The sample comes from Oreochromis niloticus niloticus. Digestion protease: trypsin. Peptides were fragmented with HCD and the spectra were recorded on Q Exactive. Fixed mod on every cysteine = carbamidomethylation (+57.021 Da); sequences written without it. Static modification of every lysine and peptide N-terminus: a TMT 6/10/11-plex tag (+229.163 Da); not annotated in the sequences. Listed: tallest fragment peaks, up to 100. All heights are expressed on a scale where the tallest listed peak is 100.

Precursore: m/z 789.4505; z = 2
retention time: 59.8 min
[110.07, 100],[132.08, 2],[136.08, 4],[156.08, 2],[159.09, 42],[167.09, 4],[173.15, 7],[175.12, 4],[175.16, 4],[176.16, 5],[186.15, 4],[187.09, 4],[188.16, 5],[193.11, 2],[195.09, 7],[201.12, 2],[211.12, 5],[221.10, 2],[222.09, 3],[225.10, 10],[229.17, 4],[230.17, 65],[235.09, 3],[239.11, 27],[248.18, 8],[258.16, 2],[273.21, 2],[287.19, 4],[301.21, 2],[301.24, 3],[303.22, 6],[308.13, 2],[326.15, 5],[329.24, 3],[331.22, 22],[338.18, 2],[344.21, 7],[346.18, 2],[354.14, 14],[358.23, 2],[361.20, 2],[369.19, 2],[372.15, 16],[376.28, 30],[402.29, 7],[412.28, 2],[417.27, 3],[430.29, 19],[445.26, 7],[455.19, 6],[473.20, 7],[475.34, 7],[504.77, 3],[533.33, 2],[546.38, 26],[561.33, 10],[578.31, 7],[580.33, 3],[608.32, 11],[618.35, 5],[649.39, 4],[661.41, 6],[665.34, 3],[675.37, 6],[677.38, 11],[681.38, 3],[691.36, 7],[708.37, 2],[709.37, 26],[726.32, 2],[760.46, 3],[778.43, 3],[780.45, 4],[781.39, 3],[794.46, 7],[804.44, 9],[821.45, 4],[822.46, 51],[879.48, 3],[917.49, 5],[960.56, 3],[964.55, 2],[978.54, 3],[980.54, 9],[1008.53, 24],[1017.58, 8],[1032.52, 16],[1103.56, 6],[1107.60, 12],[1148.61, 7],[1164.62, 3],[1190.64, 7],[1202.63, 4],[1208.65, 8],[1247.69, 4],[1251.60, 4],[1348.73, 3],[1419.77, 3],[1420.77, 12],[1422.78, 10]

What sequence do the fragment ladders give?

Neutral mass 1576.886 Da (precursor m/z 789.4505, 2+).

y ions, from the C-terminus, starting at water plus a proton (19.018):
y1 376.28: +357.26 = K(+229.16)
y2 475.34: +99.06 = V
y3 546.38: +71.04 = A
y4 661.41: +115.03 = tentatively D
y 960.56: +299.15 = a gap that may be L/I + W (this step gives no order)
y 1017.58: +57.02 = G
y 1148.61: +131.03 = M
y 1247.69: +99.08 = V
Gap from the last y ion to MH+: 330.20 = T with the terminal +229.16

The b ions, taken from the N-terminus, build up from a proton (1.007):
b1 331.22: +330.21 = T with the terminal +229.16
b2 430.29: +99.07 = V
b3 561.33: +131.04 = M
b4 618.35: +57.02 = G
b5 675.37: +57.02 = G
b7 917.49: +242.12 = a gap that may be E + L/I, or N + Q (this step gives no order)
b8 1032.52: +115.03 = tentatively D
b9 1103.56: +71.04 = A
b10 1202.63: +99.07 = V
Taking water and the last b ion from MH+ leaves 357.25 = K(+229.16)

Reading, N- to C-terminus: TVMGG[gap 242.12][gap 115.03]AVK (unresolved stretches are given as masses).

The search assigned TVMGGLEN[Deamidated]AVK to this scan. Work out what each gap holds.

The gap of 242.12 is LE, calculated 242.127.
The gap of 115.03 is N[Deamidated], calculated 115.027.
The whole peptide comes to 1576.890 Da, against 1576.886 measured.

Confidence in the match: 99%
Peak assignments:
intact tag	230.17
a1	303.22
b1	331.22
y1	376.28
a2	402.29
b2-H2O	412.28
b2	430.29
y2	475.34
a3	533.33
y3	546.38
b3	561.33
b4	618.35
y4	661.41
b5	675.37
p-H2O++	780.45
b7	917.49
y7	960.56
y8	1017.58
b8	1032.52
b9	1103.56
y9	1148.61
b10	1202.63
y10	1247.69